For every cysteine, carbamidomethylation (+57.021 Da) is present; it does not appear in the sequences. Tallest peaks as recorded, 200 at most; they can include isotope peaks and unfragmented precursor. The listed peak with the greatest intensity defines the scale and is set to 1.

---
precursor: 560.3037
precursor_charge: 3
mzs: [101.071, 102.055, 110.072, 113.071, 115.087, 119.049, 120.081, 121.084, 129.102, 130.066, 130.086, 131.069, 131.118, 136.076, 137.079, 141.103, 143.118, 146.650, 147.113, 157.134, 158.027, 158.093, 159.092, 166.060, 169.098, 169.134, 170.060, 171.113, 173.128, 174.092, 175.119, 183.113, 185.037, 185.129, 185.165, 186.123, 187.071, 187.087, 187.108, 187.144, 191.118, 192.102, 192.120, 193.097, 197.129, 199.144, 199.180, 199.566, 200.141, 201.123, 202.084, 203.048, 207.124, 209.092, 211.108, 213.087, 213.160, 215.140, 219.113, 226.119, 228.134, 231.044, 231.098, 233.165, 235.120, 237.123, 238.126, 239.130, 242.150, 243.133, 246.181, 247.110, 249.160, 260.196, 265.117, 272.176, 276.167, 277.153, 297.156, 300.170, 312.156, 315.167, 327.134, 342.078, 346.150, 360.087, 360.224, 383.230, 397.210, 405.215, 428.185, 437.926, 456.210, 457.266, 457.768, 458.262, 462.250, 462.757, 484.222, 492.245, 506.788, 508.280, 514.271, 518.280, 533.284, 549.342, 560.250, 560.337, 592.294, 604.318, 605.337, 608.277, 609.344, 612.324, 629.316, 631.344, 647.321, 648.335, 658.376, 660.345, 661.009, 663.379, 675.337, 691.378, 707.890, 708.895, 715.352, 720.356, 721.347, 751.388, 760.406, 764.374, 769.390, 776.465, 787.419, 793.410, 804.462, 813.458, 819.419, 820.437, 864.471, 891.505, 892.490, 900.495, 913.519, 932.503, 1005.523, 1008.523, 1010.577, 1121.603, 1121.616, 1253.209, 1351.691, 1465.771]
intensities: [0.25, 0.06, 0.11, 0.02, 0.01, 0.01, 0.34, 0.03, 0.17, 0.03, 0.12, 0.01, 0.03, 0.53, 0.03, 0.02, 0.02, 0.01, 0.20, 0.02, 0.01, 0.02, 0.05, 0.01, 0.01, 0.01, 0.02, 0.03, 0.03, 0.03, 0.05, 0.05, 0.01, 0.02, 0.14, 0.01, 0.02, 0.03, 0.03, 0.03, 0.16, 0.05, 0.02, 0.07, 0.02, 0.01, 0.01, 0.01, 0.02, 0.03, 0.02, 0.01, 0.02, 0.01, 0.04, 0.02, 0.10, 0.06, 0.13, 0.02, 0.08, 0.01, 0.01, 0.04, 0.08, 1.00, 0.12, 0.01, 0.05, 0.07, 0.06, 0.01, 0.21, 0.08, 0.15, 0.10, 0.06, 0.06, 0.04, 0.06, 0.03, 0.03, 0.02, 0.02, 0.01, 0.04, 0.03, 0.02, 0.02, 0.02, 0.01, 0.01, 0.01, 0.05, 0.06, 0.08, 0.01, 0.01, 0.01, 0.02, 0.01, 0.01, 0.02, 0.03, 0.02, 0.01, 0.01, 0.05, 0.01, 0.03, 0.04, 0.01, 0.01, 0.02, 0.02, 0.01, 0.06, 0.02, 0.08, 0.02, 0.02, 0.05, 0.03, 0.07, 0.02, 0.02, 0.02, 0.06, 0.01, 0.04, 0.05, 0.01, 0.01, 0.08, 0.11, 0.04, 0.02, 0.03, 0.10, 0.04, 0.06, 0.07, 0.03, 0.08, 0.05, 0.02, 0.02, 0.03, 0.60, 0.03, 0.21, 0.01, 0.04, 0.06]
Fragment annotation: 147.113: y1 +K, 260.196: y2 +L, 549.342: y5 +AAF, 663.379: y6 +N, 776.465: y7 +L, 913.519: y8 +H, 457.266: y8(2+), 1010.577: y9 +P, 707.890: y12(2+) +YIQ, 265.117: b2 +TY, 428.185: b3 +Y, 129.102: y1-H2O, 130.086: y1-NH3, 1121.616: y10-NH3, 247.110: b2-H2O, 592.294: b10-H2O(2+), 237.123: a2, 191.118: int(AF-CO), 207.124: int(PH-CO), 219.113: int(AF), 226.119: int(QP), 228.134: int(LN), 235.120: int(PH), 242.150: int(IQ), 249.160: int(YI-CO), 277.153: int(YI), 327.134: int(YY), 405.215: int(YIQ), 533.284: int(PHLNA), 604.318: int(PHLNAA), 101.071: immonium Q, 110.072: immonium H, 120.081: immonium F, 136.076: immonium Y, 121.084: immonium F isotope, 137.079: immonium Y isotope, 192.120: int(AF-CO) isotope, 238.126: a2 isotope, 239.130: a2 2nd isotope, 457.768: y8(2+) isotope
Proposed peptide: TYYIQPHLNAAFLK
Estimated probability: 0.99
Mass error: +0.8 ppm | Matched intensity: 59% | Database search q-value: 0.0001 | Protein: Nipsnap homolog 3A (C. elegans) (nipsnap3a, F1QWR0) | Residues: 66-79 | Measured neutral mass: 1677.889 Da

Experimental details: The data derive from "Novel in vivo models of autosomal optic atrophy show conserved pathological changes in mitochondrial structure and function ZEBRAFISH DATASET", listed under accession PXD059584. The material is from Danio rerio. Sample conditions: material: larval heads. Proteins were subjected to digestion with trypsin. Instrument used: Q Exactive. The software merged each recognised isotope cluster into one peak at charge 1.